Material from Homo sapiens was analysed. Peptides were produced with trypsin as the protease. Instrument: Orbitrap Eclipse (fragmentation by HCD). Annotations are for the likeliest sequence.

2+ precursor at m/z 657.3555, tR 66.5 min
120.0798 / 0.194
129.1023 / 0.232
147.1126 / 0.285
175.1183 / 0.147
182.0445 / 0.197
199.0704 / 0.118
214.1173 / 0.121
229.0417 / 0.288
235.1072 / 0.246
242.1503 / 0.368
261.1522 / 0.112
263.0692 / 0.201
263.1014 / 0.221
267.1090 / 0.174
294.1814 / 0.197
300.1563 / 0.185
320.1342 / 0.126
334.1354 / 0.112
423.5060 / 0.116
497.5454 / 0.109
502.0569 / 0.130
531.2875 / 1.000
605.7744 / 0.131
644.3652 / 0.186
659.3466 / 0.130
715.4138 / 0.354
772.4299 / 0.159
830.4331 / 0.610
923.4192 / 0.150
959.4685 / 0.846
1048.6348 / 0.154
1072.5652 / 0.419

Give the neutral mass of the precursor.
Mass (neutral) 1312.696 Da, computed as (m/z − 1.00728) × 2.

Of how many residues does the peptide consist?
Length: 13 residues.

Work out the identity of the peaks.
y1 = 175.1183 | b3 = 242.1503 | int DAI = 300.1563 | y5 = 531.2875 | y6 = 644.3652 | y7 = 715.4138 | y8 = 830.4331 | y9 = 959.4685 | y10 = 1072.5652

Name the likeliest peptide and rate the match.
GAILEDAIPSTAR
Confidence: 99%